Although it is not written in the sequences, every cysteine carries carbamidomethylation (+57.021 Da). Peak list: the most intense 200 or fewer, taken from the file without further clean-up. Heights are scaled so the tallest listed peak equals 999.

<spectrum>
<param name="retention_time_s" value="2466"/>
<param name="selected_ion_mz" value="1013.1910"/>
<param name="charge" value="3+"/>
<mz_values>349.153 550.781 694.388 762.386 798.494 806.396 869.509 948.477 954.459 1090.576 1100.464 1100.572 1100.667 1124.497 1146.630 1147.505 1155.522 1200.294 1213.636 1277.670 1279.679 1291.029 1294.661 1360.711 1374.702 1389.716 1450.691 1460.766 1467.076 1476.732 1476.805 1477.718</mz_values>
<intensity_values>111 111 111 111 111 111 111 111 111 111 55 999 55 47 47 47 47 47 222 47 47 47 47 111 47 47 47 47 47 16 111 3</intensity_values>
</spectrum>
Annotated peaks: y6 = 762.386 | y9 +PQL = 1100.572 | y9++ = 550.781 | y11 +FL = 1360.711 | b8 = 869.509 | b10 +YN = 1146.630 | y25-H2O++ = 1460.766 | internal-AYN = 349.153 | internal-PQLNQI = 694.388
Candidate: VDKTLQLAYNSLESDFLPQLNQIMEK (tentative)
Precursor neutral mass: 3036.551 Da

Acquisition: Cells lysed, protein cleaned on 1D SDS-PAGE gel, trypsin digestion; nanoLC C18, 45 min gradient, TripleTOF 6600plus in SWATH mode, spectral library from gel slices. Sample details: organism: Schwanniomyces etchellsii; strain: CECT 11406; material: yeast cells. Digest: trypsin. Spectra from TripleTOF 6600+.